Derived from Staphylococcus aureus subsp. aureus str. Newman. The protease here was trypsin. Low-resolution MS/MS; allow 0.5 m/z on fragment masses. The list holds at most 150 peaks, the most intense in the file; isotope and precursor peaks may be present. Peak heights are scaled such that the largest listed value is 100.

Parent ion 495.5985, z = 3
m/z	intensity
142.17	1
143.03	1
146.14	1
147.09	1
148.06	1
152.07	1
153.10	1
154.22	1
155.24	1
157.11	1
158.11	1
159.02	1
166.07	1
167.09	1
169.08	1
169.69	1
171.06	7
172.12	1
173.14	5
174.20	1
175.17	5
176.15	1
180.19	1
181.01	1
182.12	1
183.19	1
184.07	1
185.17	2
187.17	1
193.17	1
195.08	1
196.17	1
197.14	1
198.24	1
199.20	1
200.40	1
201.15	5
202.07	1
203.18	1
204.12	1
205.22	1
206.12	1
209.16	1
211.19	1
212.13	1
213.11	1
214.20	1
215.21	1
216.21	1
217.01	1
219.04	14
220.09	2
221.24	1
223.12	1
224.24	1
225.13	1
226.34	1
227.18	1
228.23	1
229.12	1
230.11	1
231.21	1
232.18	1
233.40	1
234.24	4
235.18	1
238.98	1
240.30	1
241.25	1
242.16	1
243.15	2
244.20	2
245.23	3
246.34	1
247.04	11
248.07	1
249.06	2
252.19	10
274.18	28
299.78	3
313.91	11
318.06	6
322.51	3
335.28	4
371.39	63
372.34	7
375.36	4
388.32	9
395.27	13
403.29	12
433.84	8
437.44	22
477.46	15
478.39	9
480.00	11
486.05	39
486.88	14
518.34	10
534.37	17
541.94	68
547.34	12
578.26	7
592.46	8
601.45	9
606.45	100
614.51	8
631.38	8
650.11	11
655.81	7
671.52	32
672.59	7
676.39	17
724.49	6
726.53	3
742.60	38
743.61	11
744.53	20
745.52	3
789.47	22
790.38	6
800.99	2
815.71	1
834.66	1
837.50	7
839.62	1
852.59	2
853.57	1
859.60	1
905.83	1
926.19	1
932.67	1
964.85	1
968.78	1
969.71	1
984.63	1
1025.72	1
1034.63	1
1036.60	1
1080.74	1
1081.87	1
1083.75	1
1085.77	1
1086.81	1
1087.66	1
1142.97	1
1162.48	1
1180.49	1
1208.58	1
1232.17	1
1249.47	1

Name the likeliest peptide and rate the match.
1. SRRPEDIIDEVR 99%

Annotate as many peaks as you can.
175.17 -> y1 | 274.18 -> y2 | 403.29 -> y3 | 518.34 -> y4 | 631.38 -> y5 | 744.53 -> y6 | 313.91 -> b5++ | 371.39 -> b6++ | 541.94 -> b9++ | 606.45 -> b10++ | 655.81 -> b11++ | 614.51 -> y5-NH3 | 726.53 -> y6-H2O | 486.05 -> y8-H2O++ | 534.37 -> y9-H2O++ | 724.49 -> b6-NH3 | 837.50 -> b7-NH3 | 745.52 -> y6 iso1

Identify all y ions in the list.
y1, y2, y3, y4, y5 and y6.